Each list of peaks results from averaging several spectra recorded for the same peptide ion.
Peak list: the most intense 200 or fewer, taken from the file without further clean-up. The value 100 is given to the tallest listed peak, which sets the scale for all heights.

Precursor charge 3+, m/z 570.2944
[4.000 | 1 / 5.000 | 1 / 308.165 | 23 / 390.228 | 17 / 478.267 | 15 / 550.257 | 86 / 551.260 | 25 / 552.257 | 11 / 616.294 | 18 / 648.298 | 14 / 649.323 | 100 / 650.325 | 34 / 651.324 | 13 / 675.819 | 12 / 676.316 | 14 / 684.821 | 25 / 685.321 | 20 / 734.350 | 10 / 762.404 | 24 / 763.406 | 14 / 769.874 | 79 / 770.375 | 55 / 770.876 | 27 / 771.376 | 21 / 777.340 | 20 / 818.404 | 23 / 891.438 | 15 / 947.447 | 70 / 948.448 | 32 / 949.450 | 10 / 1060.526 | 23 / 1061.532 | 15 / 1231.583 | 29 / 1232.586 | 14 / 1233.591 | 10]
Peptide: GIAVHPAGDELVC(cam)ATAK (0.99)
Mods: carbamidomethylation on C13; Theoretical neutral mass: 1707.8614 Da; Order not shown by the fragments: G1-I2, P6-D9, A14-K17
Annotation: 308.17 (int. AVH) | 390.23 (y_4) | 478.27 (b_5) | 550.26 (y_5) | 551.26 (y_5 isotope) | 552.26 (y_5 2nd isotope) | 616.29 (y_12++) | 649.32 (y_6) | 650.33 (y_6 isotope) | 651.32 (y_6 2nd isotope) | 675.82 (y_13-H2O++) | 676.32 (y_13-NH3++) | 684.82 (y_13++) | 685.32 (y_13++ isotope) | 734.35 (y_14++) | 762.40 (y_7) | 763.41 (y_7 isotope) | 769.87 (y_15++) | 770.38 (y_15++ isotope) | 770.88 (y_15++ 2nd isotope) | 771.38 (y_15++ 3rd isotope) | 818.40 (b_9) | 891.44 (y_8) | 947.45 (b_10) | 948.45 (b_10 isotope) | 949.45 (b_10 2nd isotope) | 1060.53 (b_11) | 1061.53 (b_11 isotope) | 1231.58 (y_12) | 1232.59 (y_12 isotope) | 1233.59 (y_12 2nd isotope)

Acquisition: The analysed material came from Zea mays. The fragmentation method was CID.